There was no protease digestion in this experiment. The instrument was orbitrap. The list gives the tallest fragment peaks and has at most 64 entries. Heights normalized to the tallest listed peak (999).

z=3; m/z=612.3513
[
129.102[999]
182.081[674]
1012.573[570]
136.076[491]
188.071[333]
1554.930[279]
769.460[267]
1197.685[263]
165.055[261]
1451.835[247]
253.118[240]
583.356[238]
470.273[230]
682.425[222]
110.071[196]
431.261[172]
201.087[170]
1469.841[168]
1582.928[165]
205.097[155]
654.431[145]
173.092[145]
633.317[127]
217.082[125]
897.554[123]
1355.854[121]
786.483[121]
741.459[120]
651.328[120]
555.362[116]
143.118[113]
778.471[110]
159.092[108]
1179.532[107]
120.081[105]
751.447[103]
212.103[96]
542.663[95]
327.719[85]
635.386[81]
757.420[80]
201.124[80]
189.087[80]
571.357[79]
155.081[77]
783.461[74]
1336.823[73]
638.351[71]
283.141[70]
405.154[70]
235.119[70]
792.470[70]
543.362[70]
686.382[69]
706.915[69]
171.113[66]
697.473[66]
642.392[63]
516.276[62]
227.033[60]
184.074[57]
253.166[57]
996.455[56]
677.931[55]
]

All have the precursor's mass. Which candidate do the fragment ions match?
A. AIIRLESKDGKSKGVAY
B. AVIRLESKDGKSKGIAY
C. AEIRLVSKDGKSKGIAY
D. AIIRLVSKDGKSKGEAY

Best fit: C
Matched ions (b and y): 4 for A, 12 for B, 14 for C and 3 for D.

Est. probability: 0.99
Fragment matches: [(182.081, "y1"), (1012.573, "b9"), (136.076, "immonium Y"), (1554.930, "a15"), (769.460, "b7"), (1197.685, "b11"), (1451.835, "b14-H2O"), (253.118, "y2"), (583.356, "b5"), (470.273, "b4"), (682.425, "b6"), (201.087, "b2"), (1469.841, "b14"), (1582.928, "b15"), (654.431, "a6"), (173.092, "a2"), (897.554, "b8"), (741.459, "a7"), (555.362, "a5"), (143.118, "int. GI-CO"), (751.447, "b7-H2O"), (783.461, "b15-NH3^2+"), (638.351, "y6"), (706.915, "b13^2+"), (171.113, "int. GI")]